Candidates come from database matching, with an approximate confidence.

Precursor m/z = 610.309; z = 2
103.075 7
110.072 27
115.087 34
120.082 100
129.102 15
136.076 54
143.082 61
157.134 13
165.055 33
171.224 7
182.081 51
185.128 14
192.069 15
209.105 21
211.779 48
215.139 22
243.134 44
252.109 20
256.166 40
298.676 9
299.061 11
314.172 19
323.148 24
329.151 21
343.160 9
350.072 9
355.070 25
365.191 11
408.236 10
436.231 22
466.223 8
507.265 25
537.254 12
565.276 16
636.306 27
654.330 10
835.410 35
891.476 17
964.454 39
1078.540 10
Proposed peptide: AAIEALNHAFY
Chance of being right: 0.99
Chemical formula: C57H82N14O16
Calculated monoisotopic mass: 1218.6033 Da
Bond coverage: 6 of 10
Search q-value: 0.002
Species: Bacillus subtilis
Precursor neutral mass: 1218.603 Da
Residues whose order the peaks leave open: A5-N7, H8-A9
Marked peaks: imm H (110.07); a2 (115.09); imm F (120.08); imm Y (136.08); b2 (143.08); int AI-CO (157.13); y1 (182.08); int AI (185.13); int HA (209.11); int IE-CO (215.14); int IE (243.13); int NH (252.11); b3 (256.17); int AIE (314.17); int NHA (323.15); y2 (329.15); int LNH (365.19); int ALNH (436.23); y4 (537.25); y7 (835.41); b9 (891.48); y8 (964.45)

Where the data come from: This one is from Bacillus subtilis subsp. subtilis str. 168. B. subtilis 168 cells crosslinked in cell with DSSO or untreated, lysed, native size-exclusion co-fractionation, trypsin digestion, C18 cleanup; label-free LC-MS/MS on Q Exactive HF with Ultimate 3000, 90 min gradient; MaxQuant peak lists. Conditions of this sample: strain: 168. Proteins were subjected to digestion with trypsin.